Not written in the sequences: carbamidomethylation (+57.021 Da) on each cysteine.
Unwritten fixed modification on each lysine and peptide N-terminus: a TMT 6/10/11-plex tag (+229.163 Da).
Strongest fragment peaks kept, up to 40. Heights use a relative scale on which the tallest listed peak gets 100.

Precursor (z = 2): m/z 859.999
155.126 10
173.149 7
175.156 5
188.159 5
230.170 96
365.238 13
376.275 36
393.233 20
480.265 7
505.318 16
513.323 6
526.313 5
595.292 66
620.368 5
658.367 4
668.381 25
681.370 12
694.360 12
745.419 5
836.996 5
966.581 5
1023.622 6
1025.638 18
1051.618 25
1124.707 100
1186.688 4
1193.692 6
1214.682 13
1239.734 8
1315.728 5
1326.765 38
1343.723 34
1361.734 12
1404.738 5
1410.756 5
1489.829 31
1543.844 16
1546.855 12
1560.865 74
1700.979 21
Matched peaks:
  376.275 y1
  505.318 y2
  668.381 y3
  1025.638 y4
  513.323 y4^2+
  1124.707 y5
  1239.734 y6
  620.368 y6^2+
  1326.765 y7
  393.233 b1
  480.265 b2
  595.292 b3
  694.360 b4
  1051.618 b5
  526.313 b5^2+
  1214.682 b6
  1343.723 b7
  365.238 a1
  1023.622 a5
  1186.688 a6
  1315.728 a7
  230.170 intact tag
Best match: YSDVKYEK 0.99
Formula: C71[13C]12H130N13[15N]3O22
Cleavages seen: 7 of 7
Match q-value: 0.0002
Protein match: DNA-directed RNA polymerase subunit beta' (rpoC, P60284)
Location: 1184-1191
Neutral mass: 1717.983 Da
Order taken from the database: none

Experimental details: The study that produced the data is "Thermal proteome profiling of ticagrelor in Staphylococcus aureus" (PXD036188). The sample analysed here came from Staphylococcus aureus. The sample: tmt mix: ticagrelor doses and temperatures (2D thermal proteome profiling). Proteins were proteolysed with trypsin. Mass spectrometer used: Q Exactive.